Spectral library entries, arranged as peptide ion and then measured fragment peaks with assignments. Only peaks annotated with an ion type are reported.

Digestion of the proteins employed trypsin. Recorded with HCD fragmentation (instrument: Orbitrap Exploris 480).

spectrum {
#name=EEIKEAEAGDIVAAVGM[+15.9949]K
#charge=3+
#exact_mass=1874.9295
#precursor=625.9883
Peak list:
129.103: 60 <y1-H2O>
130.087: 11 <y1-NH3>
143.119: 21 <internal-VA-CO>
147.114: 24 <y1>
171.114: 19 <internal-VA>
243.136: 12 <internal-EI>
244.095: 18 <internal-AGD>
259.096: 16 <b2>
287.175: 14 <y3-CH4SO>
294.150: 13 <y2>
351.172: 25 <y3>
441.716: 11 <b8-H2O 2+>
450.242: 29 <y4>
457.279: 22 <y5-CH4SO>
521.280: 51 <y5>
528.316: 64 <y6-CH4SO>
536.751: 31 <b10 2+>
592.317: 100 <y6>
691.383: 88 <y7>
811.398: 26 <b7-H2O>
882.416: 12 <b8-H2O>
1054.480: 31 <b10-H2O>
1072.485: 96 <b10>
1167.574: 16 <b11-H2O>
1185.582: 18 <b11>
}
Match probability: 0.99

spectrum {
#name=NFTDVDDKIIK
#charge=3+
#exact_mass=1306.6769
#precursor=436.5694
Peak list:
120.082: 100 <immonium F>
129.103: 74 <y1-H2O>
130.087: 45 <y1-NH3>
147.114: 65 <y1>
189.088: 19 <internal-TD-CO>
217.082: 34 <internal-TD>
234.125: 93 <a2>
251.193: 23 <y4 2+>
308.707: 74 <y5 2+>
373.282: 40 <y3>
415.754: 28 <y7 2+>
472.246: 28 <internal-DDKI>
473.266: 55 <y8 2+>
523.794: 58 <y9 2+>
731.430: 89 <y6>
830.502: 28 <y7>
945.529: 30 <y8>
}
Match probability: 0.99

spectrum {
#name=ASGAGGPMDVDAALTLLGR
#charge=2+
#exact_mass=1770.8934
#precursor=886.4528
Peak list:
198.088: 32 <b3-H2O>
345.228: 29 <y3>
559.357: 41 <y5>
686.366: 66 <y13 2+>
743.486: 35 <y7>
814.525: 41 <y8>
929.550: 100 <y9>
1028.619: 49 <y10>
1143.638: 62 <y11>
1371.726: 78 <y13>
1485.765: 28 <y15>
}
Match probability: 0.90

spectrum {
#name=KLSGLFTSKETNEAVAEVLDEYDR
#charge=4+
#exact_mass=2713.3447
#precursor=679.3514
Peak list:
102.056: 27 <immonium E>
120.082: 35 <immonium F>
136.076: 65 <immonium Y>
175.121: 27 <y1>
453.212: 20 <y3>
499.321: 13 <b5>
582.258: 32 <y4>
646.393: 11 <b6>
697.284: 100 <y5>
718.381: 28 <b13 2+>
718.881: 31 <b13 2+ M+1>
745.386: 16 <b14-NH3 2+>
753.898: 42 <b14 2+>
803.436: 34 <b15 2+>
810.367: 66 <y6>
838.949: 12 <b16 2+>
903.481: 25 <b17 2+>
909.440: 26 <y7>
1038.491: 24 <y8>
1109.530: 19 <y9>
}
Match probability: 0.99